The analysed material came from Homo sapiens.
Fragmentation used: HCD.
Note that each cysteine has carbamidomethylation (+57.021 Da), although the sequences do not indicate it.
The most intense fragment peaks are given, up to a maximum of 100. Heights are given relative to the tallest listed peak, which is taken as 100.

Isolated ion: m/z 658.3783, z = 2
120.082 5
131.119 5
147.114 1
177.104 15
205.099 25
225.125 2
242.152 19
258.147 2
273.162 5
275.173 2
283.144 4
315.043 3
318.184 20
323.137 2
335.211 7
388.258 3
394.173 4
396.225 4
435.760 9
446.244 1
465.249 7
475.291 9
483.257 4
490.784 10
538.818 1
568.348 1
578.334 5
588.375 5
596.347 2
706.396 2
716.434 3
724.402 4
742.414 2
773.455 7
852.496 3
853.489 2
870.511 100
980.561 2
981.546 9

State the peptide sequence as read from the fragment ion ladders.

Precursor m/z 658.3783 at 2+ works out to 1314.742 Da neutral mass.

y series, reading in from the C-terminus, initial value water plus a proton (19.018):
y1 147.114: +128.096 = K
y2 275.173: +128.059 = Q
y3 388.258: +113.085 = L/I
y4 475.291: +87.033 = S
y5 588.375: +113.084 = L/I
y? 716.434: +128.059 = a gap consistent with Q, or A + G
y? 773.455: +57.021 = G
y? 870.511: +97.056 = P
Mass difference, last y ion to MH+: 445.24 = residues not identified by this step

Here is the b series, read from the N-terminus and starting from a proton (1.007):
b2 205.099: +204.092 = a gap consistent with F + G
b3 318.184: +113.085 = L/I
b4 446.244: +128.060 = Q

Putting the steps together: (204.092 Da)LQPG(128.059 Da)LSLQK. This is not a full sequence. Read L as L or I.

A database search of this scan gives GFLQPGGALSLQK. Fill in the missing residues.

- GF: calculated 204.090, observed 204.092
- GA: calculated 128.059, observed 128.059
The peptide's calculated mass is 1314.730 Da.

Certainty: near certain
Peak labels: 147.11 = y1, 275.17 = y2, 388.26 = y3, 475.29 = y4, 588.38 = y5, 716.43 = y7, 773.46 = y8, 870.51 = y9, 435.76 = y9^2+, 205.10 = b2, 318.18 = b3, 446.24 = b4, 258.15 = y2-NH3, 852.50 = y9-H2O, 853.49 = y9-NH3, 980.56 = y10-H2O, 981.55 = y10-NH3, 490.78 = y10-H2O^2+, 177.10 = a2, 242.15 = internal-LQ, 283.14 = internal-QPG, 396.23 = internal-LQPG, 483.26 = internal-PGGALS, 120.08 = Imm-F